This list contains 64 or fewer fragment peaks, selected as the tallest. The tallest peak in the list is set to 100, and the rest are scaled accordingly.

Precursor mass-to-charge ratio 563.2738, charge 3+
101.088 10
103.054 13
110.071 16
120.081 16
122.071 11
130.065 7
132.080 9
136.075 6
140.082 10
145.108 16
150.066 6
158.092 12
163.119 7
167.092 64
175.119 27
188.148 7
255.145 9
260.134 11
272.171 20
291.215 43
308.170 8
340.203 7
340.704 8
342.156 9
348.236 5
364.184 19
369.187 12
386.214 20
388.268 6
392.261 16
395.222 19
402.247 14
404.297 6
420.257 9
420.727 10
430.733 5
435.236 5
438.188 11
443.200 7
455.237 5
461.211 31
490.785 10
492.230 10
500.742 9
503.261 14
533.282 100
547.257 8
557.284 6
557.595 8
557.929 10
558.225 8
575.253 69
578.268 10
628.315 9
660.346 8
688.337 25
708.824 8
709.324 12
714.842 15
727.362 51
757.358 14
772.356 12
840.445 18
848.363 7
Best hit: [+144.1021]-DSNNLC[+57.0215]LH[+57.0215]FNPR (prob. 90%)
Modified residues: an iTRAQ 4-plex tag on the N-terminus, carbamidomethylation on C6 and carbamidomethylation on H8
Chemical formula: C68[13C]3H110N23[15N]O22S
Monoisotopic mass: 1686.8018 Da
Precursor error: -1.3 ppm
Bond coverage: 10 of 11
Protein: Galectin-1 (LGALS1, P09382)
Protein positions: 38-49
Taxon: Homo sapiens
Neutral mass: 1686.800 Da
Order taken from the database: S2-N3
Explained peaks: Imm-H 110.071, Imm-F 120.081, tag ion 145.108, y1-NH3 158.092, y1 175.119, y2-NH3 255.145, b1 260.134, y2 272.171, internal LH[+57.0215] 308.170, internal H[+57.0215]F 342.156, y5^2+ 364.184, y3-NH3 369.187, y3 386.214, y6^2+ 420.727, b3-H2O 443.200, internal LH[+57.0215]F 455.237, b3 461.211, y7-NH3^2+ 492.230, y7^2+ 500.742, y4 533.282, a4 547.257, y8^2+ 557.284, prec-NH3^3+ 557.595, prec-NH3^3+ isotope 557.929, b4-NH3 558.225, b4 575.253, b8^2+ 578.268, a5 660.346, b5 688.337, b10^2+ 708.824, b10^2+ isotope 709.324, y11^2+ 714.842, y5 727.362, b11^2+ 757.358, y6 840.445, b6 848.363

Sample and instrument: The biological source of the sample is Homo sapiens. Sample conditions: material: brain vessel tissue; groups in itraq mix: control and three intracranial aneurysm subgroups (pooled). Proteolysis was carried out with trypsin. How were the spectra acquired? On LTQ Orbitrap, using HCD.